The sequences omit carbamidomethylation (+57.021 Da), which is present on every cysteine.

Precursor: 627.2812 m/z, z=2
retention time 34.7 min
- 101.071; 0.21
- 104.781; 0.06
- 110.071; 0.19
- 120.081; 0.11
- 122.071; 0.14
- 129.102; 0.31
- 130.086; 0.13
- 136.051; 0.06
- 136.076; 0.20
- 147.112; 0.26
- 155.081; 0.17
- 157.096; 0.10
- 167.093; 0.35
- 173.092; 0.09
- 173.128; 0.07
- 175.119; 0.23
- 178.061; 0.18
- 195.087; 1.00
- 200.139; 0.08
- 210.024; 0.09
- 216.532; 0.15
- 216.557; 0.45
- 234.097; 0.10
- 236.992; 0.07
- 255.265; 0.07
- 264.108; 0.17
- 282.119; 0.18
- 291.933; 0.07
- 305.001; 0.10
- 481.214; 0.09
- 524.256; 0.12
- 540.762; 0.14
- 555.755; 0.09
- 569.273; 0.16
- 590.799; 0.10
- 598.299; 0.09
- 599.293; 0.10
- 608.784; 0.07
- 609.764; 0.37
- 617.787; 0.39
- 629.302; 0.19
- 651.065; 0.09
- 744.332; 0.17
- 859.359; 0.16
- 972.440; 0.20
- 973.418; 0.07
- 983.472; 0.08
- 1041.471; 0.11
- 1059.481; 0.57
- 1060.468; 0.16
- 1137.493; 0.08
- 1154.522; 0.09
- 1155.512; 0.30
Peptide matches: {"GHSLDDAYYGR": "firm"}
Modified residues: none
Chemical formula: C54H76N16O19
Monoisotopic mass: 1252.5473 Da
Cleavages seen: 6 of 10
Order not shown by the fragments: G1-H2, L4-D5, A7-Y8, Y9-G10
Peak labels: 175.119 is y1; 629.302 is y5; 744.332 is y6; 972.440 is y8; 1059.481 is y9; 195.087 is b2; 282.119 is b3; 859.359 is b8; 1041.471 is y9-H2O; 264.108 is b3-H2O; 167.093 is a2; 110.071 is imm H; 136.076 is imm Y

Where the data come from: The protein sample was treated with trypsin for digestion. MS/MS on Q Exactive HF-X, fragmentation by HCD.